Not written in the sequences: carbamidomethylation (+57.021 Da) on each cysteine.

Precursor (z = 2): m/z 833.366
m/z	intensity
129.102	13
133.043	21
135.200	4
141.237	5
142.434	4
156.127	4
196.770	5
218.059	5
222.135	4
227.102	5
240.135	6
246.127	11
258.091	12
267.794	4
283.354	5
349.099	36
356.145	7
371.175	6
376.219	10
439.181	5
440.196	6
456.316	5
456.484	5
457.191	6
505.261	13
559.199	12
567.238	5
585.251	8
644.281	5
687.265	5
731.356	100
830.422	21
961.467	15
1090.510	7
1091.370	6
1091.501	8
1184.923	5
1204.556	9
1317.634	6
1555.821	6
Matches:
#1 MGCLNEMVPEETQK | high, 99%
Molecular formula: C67H112N18O25S3 | Calculated monoisotopic mass: 1664.7208 Da | Share of listed intensity explained: 69% | Bonds covered: 8 of 13 | Observed mass: 1664.717 Da
Marked peaks:
129.102	13	y1-H2O
133.043	21	imm(C(cam))
135.200	4	unassigned
141.237	5	unassigned
142.434	4	unassigned
156.127	4	unassigned
196.770	5	unassigned
218.059	5	int(GC)
222.135	4	unassigned
227.102	5	int(PE)
240.135	6	unassigned
246.127	11	unassigned
258.091	12	unassigned
267.794	4	unassigned
283.354	5	unassigned
349.099	36	b3
356.145	7	int(PEE)
371.175	6	unassigned
376.219	10	y3
439.181	5	unassigned
440.196	6	unassigned
456.316	5	unassigned
456.484	5	unassigned
457.191	6	int(PEET)
505.261	13	y4
559.199	12	b5-NH3
567.238	5	unassigned
585.251	8	int(PEETQ)
644.281	5	unassigned
687.265	5	unassigned
731.356	100	y6
830.422	21	y7
961.467	15	y8
1090.510	7	y9
1091.370	6	unassigned
1091.501	8	unassigned
1184.923	5	unassigned
1204.556	9	y10
1317.634	6	y11
1555.821	6	unassigned

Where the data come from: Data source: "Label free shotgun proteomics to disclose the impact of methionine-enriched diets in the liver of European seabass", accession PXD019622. Sample species: Dicentrarchus labrax. Conditions of this sample: material: liver; time: 85 days of feeding. Digest: trypsin. Acquired on Q Exactive.